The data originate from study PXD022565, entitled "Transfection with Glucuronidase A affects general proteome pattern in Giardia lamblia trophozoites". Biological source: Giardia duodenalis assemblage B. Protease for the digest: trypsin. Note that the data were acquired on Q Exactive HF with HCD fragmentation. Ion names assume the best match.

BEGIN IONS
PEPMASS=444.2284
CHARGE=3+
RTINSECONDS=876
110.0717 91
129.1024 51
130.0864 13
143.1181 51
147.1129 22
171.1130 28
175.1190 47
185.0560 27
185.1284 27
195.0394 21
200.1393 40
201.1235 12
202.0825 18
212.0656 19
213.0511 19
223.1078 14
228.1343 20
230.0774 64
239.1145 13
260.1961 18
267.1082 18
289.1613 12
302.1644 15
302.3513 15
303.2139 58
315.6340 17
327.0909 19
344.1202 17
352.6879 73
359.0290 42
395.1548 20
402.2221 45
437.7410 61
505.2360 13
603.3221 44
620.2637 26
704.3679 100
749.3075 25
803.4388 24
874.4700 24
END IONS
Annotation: 175.12 -> y1 | 303.21 -> y2 | 603.32 -> y5 | 302.16 -> y5^2 | 704.37 -> y6 | 352.69 -> y6^2 | 803.44 -> y7 | 402.22 -> y7^2 | 874.47 -> y8 | 437.74 -> y8^2 | 230.08 -> b2 | 344.12 -> b3 | 212.07 -> b2-H2O | 213.05 -> b2-NH3 | 327.09 -> b3-NH3 | 202.08 -> a2 | 143.12 -> internal AV-CO | 171.11 -> internal AV | 185.13 -> internal LA | 200.14 -> internal NL-CO | 201.12 -> internal VT | 228.13 -> internal NL
What it could be:
1. DNNLAVTGQDKR (low)
2. DNNIAVTGQDKR (low)
Leucine and isoleucine cannot be told apart here.